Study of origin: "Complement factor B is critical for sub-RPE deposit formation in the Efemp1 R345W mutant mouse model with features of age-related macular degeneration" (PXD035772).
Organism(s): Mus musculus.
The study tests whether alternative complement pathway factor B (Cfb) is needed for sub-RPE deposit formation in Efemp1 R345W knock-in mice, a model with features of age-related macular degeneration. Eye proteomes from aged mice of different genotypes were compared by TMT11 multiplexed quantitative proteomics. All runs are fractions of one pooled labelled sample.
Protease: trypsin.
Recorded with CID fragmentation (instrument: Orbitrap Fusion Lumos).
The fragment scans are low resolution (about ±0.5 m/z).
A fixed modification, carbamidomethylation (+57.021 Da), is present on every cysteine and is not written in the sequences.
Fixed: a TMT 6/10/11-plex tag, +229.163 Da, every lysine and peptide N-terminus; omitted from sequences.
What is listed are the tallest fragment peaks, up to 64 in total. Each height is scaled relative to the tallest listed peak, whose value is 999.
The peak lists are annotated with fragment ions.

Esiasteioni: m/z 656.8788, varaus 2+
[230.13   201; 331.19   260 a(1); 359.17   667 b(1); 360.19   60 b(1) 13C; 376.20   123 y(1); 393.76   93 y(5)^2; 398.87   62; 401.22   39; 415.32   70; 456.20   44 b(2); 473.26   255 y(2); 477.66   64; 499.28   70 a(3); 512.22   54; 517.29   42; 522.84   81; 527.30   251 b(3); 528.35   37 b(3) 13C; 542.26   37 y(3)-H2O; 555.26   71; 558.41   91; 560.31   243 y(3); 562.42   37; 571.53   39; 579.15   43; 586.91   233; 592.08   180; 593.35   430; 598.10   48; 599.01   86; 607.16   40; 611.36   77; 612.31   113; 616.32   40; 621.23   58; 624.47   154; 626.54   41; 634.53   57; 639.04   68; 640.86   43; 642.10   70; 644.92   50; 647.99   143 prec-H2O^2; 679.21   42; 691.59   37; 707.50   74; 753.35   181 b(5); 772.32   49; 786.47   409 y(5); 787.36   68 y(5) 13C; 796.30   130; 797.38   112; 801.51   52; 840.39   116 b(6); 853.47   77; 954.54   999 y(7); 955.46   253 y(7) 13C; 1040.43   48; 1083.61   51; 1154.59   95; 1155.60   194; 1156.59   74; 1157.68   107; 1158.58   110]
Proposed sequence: EPAPESPK
Confidence in the match: very strong
Modifications: only the fixed ones | Calculated mass: 1311.7440 Da | Intensity explained: 52% | Backbone bonds with an ion: 6 of 7 | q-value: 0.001 | Organism: Mus musculus | Observed mass: 1311.743 Da | Residues whose order the peaks leave open: P4-E5